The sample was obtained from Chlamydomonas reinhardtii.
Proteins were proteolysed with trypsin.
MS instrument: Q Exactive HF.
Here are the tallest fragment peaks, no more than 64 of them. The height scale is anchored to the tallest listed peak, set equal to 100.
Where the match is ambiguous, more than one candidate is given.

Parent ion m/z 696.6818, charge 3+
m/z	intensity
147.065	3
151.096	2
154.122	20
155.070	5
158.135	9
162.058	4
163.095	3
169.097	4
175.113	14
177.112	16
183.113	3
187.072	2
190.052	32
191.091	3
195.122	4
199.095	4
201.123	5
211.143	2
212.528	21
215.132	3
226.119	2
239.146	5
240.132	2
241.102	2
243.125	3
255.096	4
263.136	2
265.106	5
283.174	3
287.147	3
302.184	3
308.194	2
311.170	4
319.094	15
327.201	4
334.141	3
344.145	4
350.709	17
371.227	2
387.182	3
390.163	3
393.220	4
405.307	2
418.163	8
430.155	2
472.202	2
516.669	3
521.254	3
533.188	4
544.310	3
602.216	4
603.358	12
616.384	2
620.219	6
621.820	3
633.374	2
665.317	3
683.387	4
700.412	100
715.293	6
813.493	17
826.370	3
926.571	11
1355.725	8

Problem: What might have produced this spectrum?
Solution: [Acetyl]-M[Oxidation]EVDSIADGGELLPPIAFR
Reliability: 0.99
Runners-up: none close

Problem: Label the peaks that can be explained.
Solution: 393.220: y3; 603.358: y5; 302.184: y5++; 700.412: y6; 350.709: y6++; 813.493: y7; 926.571: y8; 1355.725: y13; 190.052: b1; 319.094: b2; 418.163: b3; 533.188: b4; 620.219: b5; 683.387: y6-NH3; 255.096: b2-CH4SO; 715.293: b6-H2O; 162.058: a1; 390.163: a3; 183.113: internal SI-H2O; 187.072: internal AD; 201.123: internal SI; 211.143: internal LP; 308.194: internal LPP; 344.145: internal EVD

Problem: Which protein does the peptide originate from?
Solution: CMP/dCMP-type deaminase domain-containing protein (CHLRE_10g439200v5, A8IIP4), residues 1 to 19.

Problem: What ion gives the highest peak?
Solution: The peak at m/z 700.412 belongs to y6, i.e. the last 6 residues (PPIAFR), charge 1+.